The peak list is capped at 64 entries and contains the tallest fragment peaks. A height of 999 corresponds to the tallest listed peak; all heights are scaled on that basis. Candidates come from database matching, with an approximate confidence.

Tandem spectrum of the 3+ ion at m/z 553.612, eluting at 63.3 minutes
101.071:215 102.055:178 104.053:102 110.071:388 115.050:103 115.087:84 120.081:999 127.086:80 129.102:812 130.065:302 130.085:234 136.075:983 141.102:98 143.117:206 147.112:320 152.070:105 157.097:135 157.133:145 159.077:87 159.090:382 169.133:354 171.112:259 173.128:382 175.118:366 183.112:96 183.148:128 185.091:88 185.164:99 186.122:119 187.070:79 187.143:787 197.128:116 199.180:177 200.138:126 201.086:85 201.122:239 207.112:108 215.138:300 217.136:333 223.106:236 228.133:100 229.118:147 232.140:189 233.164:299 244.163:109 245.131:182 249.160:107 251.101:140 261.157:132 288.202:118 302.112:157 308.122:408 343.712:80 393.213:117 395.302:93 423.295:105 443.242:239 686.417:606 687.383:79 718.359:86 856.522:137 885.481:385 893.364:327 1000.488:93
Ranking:
1. IMLDWDPTGK[GG]SGPK	90%
Mods: a diglycine remnant of ubiquitin on K10 | Formula: C73H115N19O23S | Share of listed intensity explained: 22% | Backbone bonds with an ion: 6 of 13 | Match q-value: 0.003 | Source protein: Small ribosomal subunit protein uS3z (RPS3A, Q9SIP7) | Protein positions: 188-201 | Protein's organism: Arabidopsis thaliana | Order not shown by the fragments: I1-M2, L3-W5, P7-T8, G9-G12
Interpreted peaks: 104.05 is imm M, 129.10 is y1-H2O, 130.09 is y1-NH3, 147.11 is y1, 159.09 is imm W, 217.14 is a2, 244.16 is y2, 245.13 is b2, 443.24 is y8++, 687.38 is y6, 885.48 is y8, 1000.49 is y9

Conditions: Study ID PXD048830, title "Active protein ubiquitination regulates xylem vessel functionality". The origin of the sample is Arabidopsis thaliana. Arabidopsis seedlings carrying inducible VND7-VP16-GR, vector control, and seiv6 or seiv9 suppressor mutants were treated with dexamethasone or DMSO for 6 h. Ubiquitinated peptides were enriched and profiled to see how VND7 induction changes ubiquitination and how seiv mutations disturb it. Sample details: material: seedling; treatment: dexamethasone (DEX); dose: 10 uM; time: 6 h; medium: Murashige and Skoog medium; extract: ubiquitin remnant (K-ε-GG) peptide immunoprecipitation. Digested with trypsin. Measured on Q Exactive Plus (HCD).